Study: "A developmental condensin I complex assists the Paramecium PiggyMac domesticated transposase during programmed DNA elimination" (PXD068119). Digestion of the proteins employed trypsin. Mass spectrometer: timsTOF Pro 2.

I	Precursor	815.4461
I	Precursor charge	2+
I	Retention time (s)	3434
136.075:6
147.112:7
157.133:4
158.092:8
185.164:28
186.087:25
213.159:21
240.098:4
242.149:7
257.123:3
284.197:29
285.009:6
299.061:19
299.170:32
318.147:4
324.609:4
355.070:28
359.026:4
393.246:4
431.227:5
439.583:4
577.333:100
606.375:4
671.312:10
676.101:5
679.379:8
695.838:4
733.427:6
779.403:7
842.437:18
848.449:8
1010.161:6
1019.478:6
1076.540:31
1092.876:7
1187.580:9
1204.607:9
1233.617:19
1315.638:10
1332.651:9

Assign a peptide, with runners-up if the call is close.
1. LVALEQQDGVPGYIK (very strong, 99%)

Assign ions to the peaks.
y_1	147.112
y_5	577.333
y_7	733.427
y_8	848.449
y_11	1233.617
b_2	213.159
b_3	284.197
a_2	185.164
int(QQ)	257.123
int(PGY)	318.147
int(PGYI)	431.227
imm(Y)	136.075
Probable co-eluting peptide: NAIQQSFYTGQFVK (2+), giving b_2 186.087, b_3 299.170, y_3 393.246, y_6 679.379, y_7 842.437, y_9 1076.540, y_11 1332.651